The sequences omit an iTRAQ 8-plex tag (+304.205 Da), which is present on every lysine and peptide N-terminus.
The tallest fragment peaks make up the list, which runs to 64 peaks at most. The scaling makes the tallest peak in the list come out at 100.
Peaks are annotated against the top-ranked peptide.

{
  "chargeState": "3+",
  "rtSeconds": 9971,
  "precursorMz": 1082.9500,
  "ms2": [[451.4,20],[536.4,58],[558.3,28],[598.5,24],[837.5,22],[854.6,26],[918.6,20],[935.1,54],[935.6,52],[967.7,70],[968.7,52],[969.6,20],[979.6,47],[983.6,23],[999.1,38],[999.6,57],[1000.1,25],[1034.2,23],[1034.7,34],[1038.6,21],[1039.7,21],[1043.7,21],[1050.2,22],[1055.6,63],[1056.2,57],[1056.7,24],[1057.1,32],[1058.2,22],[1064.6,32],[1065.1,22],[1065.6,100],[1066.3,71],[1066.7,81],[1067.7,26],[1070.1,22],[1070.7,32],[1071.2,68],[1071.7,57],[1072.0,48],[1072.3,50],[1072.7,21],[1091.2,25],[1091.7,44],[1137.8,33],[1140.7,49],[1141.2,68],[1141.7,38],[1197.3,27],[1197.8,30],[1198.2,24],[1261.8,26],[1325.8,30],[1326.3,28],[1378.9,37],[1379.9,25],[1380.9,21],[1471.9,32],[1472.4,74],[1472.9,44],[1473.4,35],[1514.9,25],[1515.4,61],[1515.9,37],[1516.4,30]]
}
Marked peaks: y1 +K at 451.4 | y2 +F at 598.5 | y4 +QQ at 854.6 | y5 +L at 967.7 | y7 +AV at 1137.8 | y10 +GAL at 1378.9 | b11^2 at 935.1 | b13^2 +GA at 999.1 | b14^2 +L at 1055.6 | b15^2 +A at 1091.2 | b16^2 +V at 1140.7 | b17^2 +L at 1197.3 | y4-17 at 837.5 | y5 isotope at 968.7
First choice: AIEALKEFNEDGALAVLQQFK 0.90
PTMs: only the fixed ones | Molecular formula: C127[13C]21H240N35[15N]3O42 | Calculated monoisotopic mass: 3245.8428 Da | Share of listed intensity explained: 22% | Bonds covered: 8 of 20 | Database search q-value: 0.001 | Protein: Heterogeneous nuclear ribonucleoprotein Q (Syncrip, M0R735) | Organism: Rattus norvegicus | Precursor neutral mass: 3245.828 Da

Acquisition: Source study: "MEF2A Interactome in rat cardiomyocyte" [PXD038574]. The sample under study is from Rattus norvegicus. Experimental condition: strain: Sprague Dawley; material: primary neonatal cardiomyocytes; treatment: anti-Flag immunoprecipitation; medium: DMEM/F12 with 10% fetal bovine serum; mixed conditions: 3 Flag-MEF2A transfected and 3 non-transfected control IPs. The protein sample was treated with trypsin for digestion. The mass spectrometer used was Orbitrap Fusion, with CID as the fragmentation method. Fragment m/z values are accurate only to about 0.5.